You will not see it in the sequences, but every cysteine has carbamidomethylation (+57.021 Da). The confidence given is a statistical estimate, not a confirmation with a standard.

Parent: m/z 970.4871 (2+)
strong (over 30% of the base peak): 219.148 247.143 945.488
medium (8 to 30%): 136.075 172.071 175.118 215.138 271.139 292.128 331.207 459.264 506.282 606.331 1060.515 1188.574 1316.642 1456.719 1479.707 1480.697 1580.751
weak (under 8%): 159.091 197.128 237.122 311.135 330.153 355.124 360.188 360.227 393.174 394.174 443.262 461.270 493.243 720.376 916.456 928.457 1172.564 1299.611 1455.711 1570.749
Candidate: FVITYQQDPQNFQGVR (confidence 99%)
Modified residues: none | Chemical formula: C88H130N24O26 | Theoretical neutral mass: 1938.9588 Da | Mass error: +0.4 ppm | Bonds covered: 12 of 15 | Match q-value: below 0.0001 | Stretches of unproven order: F1-V2, P9-Q10, G14-V15
Ions assigned: 175.118 -> y1 +R; 331.207 -> y3 +GV; 459.264 -> y4 +Q; 606.331 -> y5 +F; 720.376 -> y6 +N; 945.488 -> y8 +PQ; 1060.515 -> y9 +D; 1188.574 -> y10 +Q; 1316.642 -> y11 +Q; 1479.707 -> y12 +Y; 1580.751 -> y13 +T; 247.143 -> b2 +FV; 360.227 -> b3 +I; 461.270 -> b4 +T; 928.457 -> y8-NH3; 1299.611 -> y11-NH3; 443.262 -> b4-H2O; 219.148 -> a2; 197.128 -> int IT-H2O; 215.138 -> int IT; 292.128 -> int YQ; 393.174 -> int TYQ; 136.075 -> Y immonium

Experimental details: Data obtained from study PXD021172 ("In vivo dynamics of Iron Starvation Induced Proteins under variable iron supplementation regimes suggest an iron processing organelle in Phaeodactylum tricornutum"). Derived from Phaeodactylum tricornutum. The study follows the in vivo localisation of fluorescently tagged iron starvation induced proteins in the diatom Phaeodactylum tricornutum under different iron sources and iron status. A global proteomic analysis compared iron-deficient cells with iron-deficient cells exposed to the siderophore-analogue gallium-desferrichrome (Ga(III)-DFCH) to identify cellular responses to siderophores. Recorded for this sample: material: cells. Protein digestion was performed with trypsin. Data acquired on Q Exactive Plus.